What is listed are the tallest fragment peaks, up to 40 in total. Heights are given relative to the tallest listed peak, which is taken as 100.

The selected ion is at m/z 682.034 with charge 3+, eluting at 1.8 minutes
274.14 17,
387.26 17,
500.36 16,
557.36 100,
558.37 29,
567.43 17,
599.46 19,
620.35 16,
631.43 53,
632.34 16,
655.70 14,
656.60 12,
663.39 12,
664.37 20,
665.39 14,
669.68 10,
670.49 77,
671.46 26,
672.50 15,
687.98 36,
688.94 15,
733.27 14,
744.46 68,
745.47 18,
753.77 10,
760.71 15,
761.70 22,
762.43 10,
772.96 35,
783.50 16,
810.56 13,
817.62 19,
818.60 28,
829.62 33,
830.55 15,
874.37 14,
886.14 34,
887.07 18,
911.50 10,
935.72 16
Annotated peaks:
  274.14 y2 +VR
  387.26 y3 +L
  500.36 y4 +L
  557.36 y5 +G
  670.49 y6 +I
  783.50 y7 +L
  911.50 y8 +Q
  567.43 b10^2
  631.43 b11^2 +Q
  687.98 b12^2 +L
  744.46 b13^2 +I
  772.96 b14^2 +G
  829.62 b15^2 +L
  886.14 b16^2 +L
  935.72 b17^2 +V
  558.37 y5 iso1
  671.46 y6 iso1
First choice: AAVLMEDQM[Oxidation]QQLIGLLVR (confidence 50%); AAVLM[Oxidation]EDQMQQLIGLLVR (confidence 40%)
The fragments leave the site open.

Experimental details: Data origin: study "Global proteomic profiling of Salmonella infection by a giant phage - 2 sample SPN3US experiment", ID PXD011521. Digestion was done with trypsin. Data were collected on LTQ Orbitrap Velos. Fragment tolerance: 0.5 m/z.